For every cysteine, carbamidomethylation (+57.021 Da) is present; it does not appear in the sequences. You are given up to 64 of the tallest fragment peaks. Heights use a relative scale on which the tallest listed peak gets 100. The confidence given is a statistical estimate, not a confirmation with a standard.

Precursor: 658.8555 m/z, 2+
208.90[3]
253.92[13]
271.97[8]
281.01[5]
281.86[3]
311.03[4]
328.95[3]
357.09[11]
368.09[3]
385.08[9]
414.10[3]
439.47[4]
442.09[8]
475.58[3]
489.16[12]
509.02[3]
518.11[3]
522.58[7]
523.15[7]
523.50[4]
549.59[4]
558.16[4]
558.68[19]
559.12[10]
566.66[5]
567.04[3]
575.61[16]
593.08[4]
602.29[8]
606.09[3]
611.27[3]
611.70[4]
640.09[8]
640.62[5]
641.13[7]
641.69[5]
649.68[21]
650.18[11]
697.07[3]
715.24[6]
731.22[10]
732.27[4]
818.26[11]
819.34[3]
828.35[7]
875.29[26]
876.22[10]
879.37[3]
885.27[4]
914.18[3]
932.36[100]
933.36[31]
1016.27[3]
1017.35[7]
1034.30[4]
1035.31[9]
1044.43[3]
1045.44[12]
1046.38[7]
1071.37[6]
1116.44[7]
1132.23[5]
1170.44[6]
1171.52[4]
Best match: LSALGGSELNEVK - outside chance, 35%; else LSAIGGSELNEVK - outside chance, 30%; else LSALGGSEINEVK - outside chance, 30%
Neutral mass: 1315.696 Da
Annotated peaks (first sequence):
| m/z | ion |
|---|---|
| 489.16 | y4 |
| 731.22 | y6 |
| 818.26 | y7 |
| 875.29 | y8 |
| 932.36 | y9 |
| 1045.44 | y10 |
| 523.15 | y10^2 |
| 1116.44 | y11 |
| 558.68 | y11^2 |
| 271.97 | b3 |
| 385.08 | b4 |
| 442.09 | b5 |
| 715.24 | b8 |
| 828.35 | b9 |
| 1071.37 | b11 |
| 1170.44 | b12 |
| 253.92 | b3-H2O |
| 414.10 | a5 |
| 558.16 | a7 |
| 357.09 | a4 or y3-H2O |
| 649.68 | precursor-H2O^2 |
| 732.27 | y6 M+1 |
| 819.34 | y7 M+1 |
| 876.22 | y8 M+1 |
| 933.36 | y9 M+1 |
| 1046.38 | y10 M+1 |
| 1171.52 | b12 M+1 |

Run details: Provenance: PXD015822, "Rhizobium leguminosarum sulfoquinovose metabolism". Sample from Rhizobium cf. leguminosarum. Conditions of this sample: material: whole cell lysate; treatment: sulfoquinovose. The protease here was trypsin. Fragment spectra were generated by CID and measured on LTQ Orbitrap Elite. The fragment scans are low resolution (about ±0.5 m/z).